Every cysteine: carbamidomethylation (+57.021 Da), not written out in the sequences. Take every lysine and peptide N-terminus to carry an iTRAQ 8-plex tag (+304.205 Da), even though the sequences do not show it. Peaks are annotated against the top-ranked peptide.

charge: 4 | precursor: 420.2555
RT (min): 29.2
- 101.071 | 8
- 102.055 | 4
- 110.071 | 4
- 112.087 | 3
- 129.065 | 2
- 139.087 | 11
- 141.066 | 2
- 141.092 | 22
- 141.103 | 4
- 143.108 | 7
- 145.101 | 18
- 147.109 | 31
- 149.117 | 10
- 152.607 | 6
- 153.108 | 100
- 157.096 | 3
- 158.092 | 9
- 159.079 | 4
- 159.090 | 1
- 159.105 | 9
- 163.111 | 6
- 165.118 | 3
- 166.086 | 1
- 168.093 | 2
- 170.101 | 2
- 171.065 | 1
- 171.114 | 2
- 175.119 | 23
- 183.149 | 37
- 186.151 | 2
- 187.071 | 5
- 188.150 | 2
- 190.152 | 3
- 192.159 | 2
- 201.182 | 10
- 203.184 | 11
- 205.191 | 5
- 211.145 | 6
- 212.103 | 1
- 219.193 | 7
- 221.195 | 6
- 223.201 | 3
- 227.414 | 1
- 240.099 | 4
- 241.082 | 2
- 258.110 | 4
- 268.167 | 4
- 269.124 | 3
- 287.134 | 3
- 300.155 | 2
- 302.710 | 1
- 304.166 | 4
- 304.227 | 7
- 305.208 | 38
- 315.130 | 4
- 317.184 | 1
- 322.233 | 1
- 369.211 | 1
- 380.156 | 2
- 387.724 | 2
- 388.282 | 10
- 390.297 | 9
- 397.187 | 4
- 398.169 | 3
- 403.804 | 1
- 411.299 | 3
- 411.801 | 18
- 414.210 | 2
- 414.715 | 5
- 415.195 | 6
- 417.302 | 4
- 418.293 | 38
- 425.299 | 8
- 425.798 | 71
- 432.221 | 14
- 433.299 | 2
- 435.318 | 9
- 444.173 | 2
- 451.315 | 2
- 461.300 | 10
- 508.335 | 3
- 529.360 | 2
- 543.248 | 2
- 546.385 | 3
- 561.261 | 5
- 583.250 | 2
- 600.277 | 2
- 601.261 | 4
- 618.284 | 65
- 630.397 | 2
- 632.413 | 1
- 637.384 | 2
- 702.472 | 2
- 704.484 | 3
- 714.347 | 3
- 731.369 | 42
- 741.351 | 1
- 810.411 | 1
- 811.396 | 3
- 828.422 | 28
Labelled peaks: b(2)^2+ (425.798), y(5) (618.284), y(6) (731.369), b(1) (418.293), y(7) (828.422), y(1) (175.119), y(3) (432.221), y(1)-17 (158.092), Imm-Q (101.071), y(3)-17 (415.195), y(7)^2+ (414.715), y(4) (561.261), y(5)-17 (601.261), internal-GEQ (315.130), Imm-E (102.055), internal-PLG (268.167), y(2)-17 (287.134), Imm-R-17 (112.087), y(6)-17 (714.347), y(7)-17 (811.396), internal-GEQE (444.173), y(5)-18 (600.277), internal-LGE (300.155), y(3)-18 (414.210), y(4)-18 (543.248), y(7)-18 (810.411)
Proposed peptides:
* LKPLGEQER 99%
Modifications: only the fixed ones
Precursor error: -6.3 ppm
Matched intensity: 40%
Backbone bonds with an ion: 7 of 8
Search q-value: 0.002

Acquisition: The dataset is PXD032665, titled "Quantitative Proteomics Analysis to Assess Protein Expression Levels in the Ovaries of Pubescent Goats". The sample material stems from Capra hircus. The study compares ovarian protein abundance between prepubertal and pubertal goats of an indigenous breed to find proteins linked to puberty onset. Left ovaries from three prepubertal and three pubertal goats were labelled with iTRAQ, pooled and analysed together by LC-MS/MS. Ovarian proteins extracted, trypsin digested, iTRAQ labelled and pooled; Easy-nLC 1200 C18 nano-LC (60 min gradient) coupled to Orbitrap Exploris 480, nano-ESI positive, data-dependent acquisition with HCD. The sample: strain: Anhui white goat; material: ovary; itraq mix: prepubertal and pubertal ovaries. The digest was prepared with trypsin.